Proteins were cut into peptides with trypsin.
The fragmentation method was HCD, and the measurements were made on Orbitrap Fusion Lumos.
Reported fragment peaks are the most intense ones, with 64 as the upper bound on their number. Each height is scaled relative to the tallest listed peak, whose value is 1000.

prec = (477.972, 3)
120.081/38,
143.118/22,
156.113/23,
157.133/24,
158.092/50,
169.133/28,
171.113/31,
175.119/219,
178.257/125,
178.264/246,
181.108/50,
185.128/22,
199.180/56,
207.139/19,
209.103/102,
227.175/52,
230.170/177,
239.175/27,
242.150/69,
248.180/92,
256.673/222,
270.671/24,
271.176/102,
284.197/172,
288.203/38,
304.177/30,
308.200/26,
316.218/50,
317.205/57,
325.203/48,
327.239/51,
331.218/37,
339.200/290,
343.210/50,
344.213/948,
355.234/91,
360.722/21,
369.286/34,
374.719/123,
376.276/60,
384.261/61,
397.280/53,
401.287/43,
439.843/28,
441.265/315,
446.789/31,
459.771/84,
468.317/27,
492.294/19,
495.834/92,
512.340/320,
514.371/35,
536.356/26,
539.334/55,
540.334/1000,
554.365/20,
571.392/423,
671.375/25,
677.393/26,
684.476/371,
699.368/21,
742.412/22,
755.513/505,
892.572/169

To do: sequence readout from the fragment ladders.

In neutral form, the 3+ precursor at m/z 477.972 has a mass of 1430.894 Da.

y series, C-terminal residue first, counted from water plus a proton (19.018):
y1 175.119: +156.101 = R
y2 288.203: +113.084 = L/I
y3 401.287: +113.084 = L/I
y4 514.371: +113.084 = L/I
y5 571.392: +57.021 = G
y6 684.476: +113.084 = L/I
y7 755.513: +71.037 = A
y8 892.572: +137.059 = H
Remaining mass between the last y ion and MH+: 539.33 = a gap, left open

b ladder as read from the N-terminus, with a proton (1.007) as the base:
b1 344.213: +343.206 = N with the terminal +229.16
b2 441.265: +97.052 = P
b3 540.334: +99.069 = V
b4 677.393: +137.059 = H

The peptide assignment is [+229.1629]-NPVHAIGLLIR, for which the calculated mass is 1430.892 Da. Note that the steps do not separate L from I.

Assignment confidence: confident, 99%
Interpreted peaks:
- 540.334: b3
- 344.213: b1
- 755.513: y7
- 571.392: y5
- 684.476: y6
- 512.340: a3
- 441.265: b2
- 339.200: b4++
- 175.119: y1
- 230.170: cleaved tag
- 284.197: int IGL
- 892.572: y8
- 374.719: b5++
- 271.176: y2-NH3
- 209.103: int HA
- 355.234: int AIGL
- 459.771: b7++
- 242.150: int AIG
- 384.261: y3-NH3
- 199.180: int LL-CO
- 397.280: int IGLL
- 227.175: int LL
- 316.218: a1
- 181.108: int HA-CO
- 158.092: y1-NH3
- 401.287: y3
- 288.203: y2
- 331.218: y9+++
- 514.371: y4
- 446.789: y8++
- 171.113: int IG
- 677.393: b4
- 157.133: int AI-CO
- 185.128: int AI
- 143.118: int IG-CO
- 554.365: y5-NH3